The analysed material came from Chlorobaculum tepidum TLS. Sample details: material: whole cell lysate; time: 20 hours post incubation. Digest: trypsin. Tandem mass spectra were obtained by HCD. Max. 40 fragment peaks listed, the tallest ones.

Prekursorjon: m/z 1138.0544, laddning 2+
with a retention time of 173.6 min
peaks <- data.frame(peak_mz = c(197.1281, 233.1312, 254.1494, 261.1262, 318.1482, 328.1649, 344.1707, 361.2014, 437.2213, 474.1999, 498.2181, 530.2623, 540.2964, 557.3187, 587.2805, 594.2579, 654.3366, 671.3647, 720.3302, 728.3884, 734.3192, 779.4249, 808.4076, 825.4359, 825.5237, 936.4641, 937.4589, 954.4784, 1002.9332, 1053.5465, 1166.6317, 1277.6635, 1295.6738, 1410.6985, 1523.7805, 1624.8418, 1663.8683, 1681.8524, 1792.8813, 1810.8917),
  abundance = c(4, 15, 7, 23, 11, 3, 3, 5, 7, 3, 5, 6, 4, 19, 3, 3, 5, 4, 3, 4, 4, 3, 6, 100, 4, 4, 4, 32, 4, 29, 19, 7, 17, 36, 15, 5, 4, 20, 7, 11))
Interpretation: M[+15.9949]LGFEGTIDELVEPGNPVWR (99%)
Chemical formula: C102H155N25O32S
Intensity explained: 92%
Cleavages seen: 16 of 19
From protein: Methionine--tRNA ligase (metG, P59077)
Taxon: Chlorobaculum tepidum
Assignments: 361.20 -> y2 | 557.32 -> y4 | 671.36 -> y5 | 728.39 -> y6 | 825.44 -> y7 | 954.48 -> y8 | 1053.55 -> y9 | 1166.63 -> y10 | 1295.67 -> y11 | 1410.70 -> y12 | 1523.78 -> y13 | 1624.84 -> y14 | 1681.85 -> y15 | 1810.89 -> y16 | 261.13 -> b2 | 318.15 -> b3 | 594.26 -> b5 | 344.17 -> y2-NH3 | 540.30 -> y4-NH3 | 654.34 -> y5-NH3 | 808.41 -> y7-NH3 | 936.46 -> y8-H2O | 937.46 -> y8-NH3 | 1277.66 -> y11-H2O | 1792.88 -> y16-H2O | 197.13 -> b2-CH4SO | 254.15 -> b3-CH4SO | 530.26 -> b5-CH4SO | 587.28 -> b6-CH4SO | 734.32 -> b7-H2O | 233.13 -> a2